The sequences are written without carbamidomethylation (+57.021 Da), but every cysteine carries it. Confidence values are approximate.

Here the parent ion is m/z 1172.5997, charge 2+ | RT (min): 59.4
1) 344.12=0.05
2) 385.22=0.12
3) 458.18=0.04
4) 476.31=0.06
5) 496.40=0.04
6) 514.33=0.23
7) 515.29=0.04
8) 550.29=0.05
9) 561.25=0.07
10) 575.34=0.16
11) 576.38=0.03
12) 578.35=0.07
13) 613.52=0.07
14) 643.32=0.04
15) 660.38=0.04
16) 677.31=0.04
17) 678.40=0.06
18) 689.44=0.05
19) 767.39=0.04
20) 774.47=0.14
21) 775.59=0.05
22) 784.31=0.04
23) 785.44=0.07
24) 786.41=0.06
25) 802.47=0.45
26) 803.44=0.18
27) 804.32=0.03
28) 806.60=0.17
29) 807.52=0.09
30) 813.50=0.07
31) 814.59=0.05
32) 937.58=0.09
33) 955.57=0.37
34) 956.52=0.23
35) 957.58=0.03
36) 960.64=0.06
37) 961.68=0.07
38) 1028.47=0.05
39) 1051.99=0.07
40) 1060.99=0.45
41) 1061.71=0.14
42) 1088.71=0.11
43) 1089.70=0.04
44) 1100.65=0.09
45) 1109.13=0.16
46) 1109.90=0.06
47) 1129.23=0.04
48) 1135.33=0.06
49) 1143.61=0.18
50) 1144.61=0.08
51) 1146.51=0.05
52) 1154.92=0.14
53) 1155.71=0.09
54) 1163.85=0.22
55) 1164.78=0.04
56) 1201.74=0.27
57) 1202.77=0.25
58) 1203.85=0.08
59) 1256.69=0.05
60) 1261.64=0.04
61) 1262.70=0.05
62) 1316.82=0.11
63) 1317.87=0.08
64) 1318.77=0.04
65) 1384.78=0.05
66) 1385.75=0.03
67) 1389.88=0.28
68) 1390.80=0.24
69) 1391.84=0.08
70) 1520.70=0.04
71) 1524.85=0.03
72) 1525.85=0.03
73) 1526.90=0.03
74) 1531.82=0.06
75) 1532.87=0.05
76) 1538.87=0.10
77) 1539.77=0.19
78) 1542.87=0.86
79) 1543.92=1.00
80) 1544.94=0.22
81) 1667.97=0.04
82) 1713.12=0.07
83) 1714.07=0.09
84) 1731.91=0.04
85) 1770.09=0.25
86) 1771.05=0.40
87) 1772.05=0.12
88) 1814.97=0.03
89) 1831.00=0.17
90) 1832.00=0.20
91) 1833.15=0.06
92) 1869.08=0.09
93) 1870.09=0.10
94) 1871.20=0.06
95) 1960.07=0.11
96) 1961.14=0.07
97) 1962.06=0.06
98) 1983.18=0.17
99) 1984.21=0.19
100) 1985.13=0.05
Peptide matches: {"SHHNVGGLPEDLQFSLVEPLR": "90%"}
Modifications: none | Molecular formula: C104H162N30O32 | Calculated mass: 2343.1971 Da | Backbone bonds with an ion: 16 of 20 | Taxon: Cutibacterium granulosum | Order not fixed by the main ion series: P9-E10, S15-L16, P19-R21
Interpreted peaks:
b3-H2O	344.12
y3	385.22
b4-H2O	458.18
b4	476.31
y4-H2O	496.40
y4	514.33
y4+i	515.29
b5	575.34
b5+i	576.38
y5	613.52
b7	689.44
a8	774.47
b8-NH3	785.44
b8	802.47
b8+i	803.44
y7	813.50
y8	960.64
b10	1028.47
y19^2	1060.99
y9	1088.71
y9+i	1089.70
y20^2	1129.23
b11	1143.61
b11+i	1144.61
precursor-H2O^2	1163.85
y10	1201.74
y10+i	1202.77
b12	1256.69
y11	1316.82
y11+i	1317.87
b13	1384.78
b13+i	1385.75
y13-H2O	1524.85
y13-NH3	1525.85
y13-NH3+i	1526.90
b14	1531.82
b14+i	1532.87
y13	1542.87
y13+i	1543.92
y15	1713.12
b16	1731.91
y16	1770.09
b17	1831.00
b17+i	1832.00
y17	1869.08
y17+i	1870.09
b18	1960.07
b18+i	1961.14
y18	1983.18
y18+i	1984.21

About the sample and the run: Source organism: Cutibacterium granulosum DSM 20700. Peptides were generated by digestion with trypsin. Fragmentation was carried out by CID, with Orbitrap Fusion Lumos as the instrument. Low-resolution MS/MS; allow 0.5 m/z on fragment masses.